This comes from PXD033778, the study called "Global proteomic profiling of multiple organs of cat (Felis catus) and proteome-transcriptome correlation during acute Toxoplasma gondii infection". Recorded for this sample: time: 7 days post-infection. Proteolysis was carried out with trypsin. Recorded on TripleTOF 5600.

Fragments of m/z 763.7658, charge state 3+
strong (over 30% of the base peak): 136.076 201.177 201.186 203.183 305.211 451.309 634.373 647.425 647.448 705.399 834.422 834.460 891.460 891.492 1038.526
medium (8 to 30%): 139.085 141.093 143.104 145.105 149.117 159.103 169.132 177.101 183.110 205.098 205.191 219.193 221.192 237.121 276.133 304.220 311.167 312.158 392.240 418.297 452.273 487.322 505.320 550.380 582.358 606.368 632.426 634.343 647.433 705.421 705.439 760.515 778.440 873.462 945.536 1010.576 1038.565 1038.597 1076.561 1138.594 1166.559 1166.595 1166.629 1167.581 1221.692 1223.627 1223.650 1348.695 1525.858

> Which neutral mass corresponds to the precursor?
Neutral mass = 3 × (m/z − 1.00728) = 2288.276 Da.

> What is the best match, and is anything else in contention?
1. [+304.2054]-SLEAEGFQVTYLPVK[+304.2054] | near certain

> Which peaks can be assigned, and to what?
136.076 imm Y; 305.211 cleaved tag; 392.240 b1; 451.309 y1; 505.320 b2; 550.380 y2; 606.368 a3; 634.373 b3; 647.433 y3; 705.399 b4; 760.515 y4; 873.462 b6-H2O; 891.460 b6; 1038.526 b7; 1138.594 a8; 1166.595 b8; 1348.695 b10-H2O

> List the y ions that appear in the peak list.
y1, y2, y3 and y4.

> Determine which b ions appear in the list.
b1, b2, b3, b4, b6, b7 and b8.

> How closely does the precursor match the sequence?
Referenced to the computed m/z of 763.7699, the error is -5.3 ppm.

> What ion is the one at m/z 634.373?
Identity of m/z 634.373: b3 - the first 3 residues (SLE), charge 1+.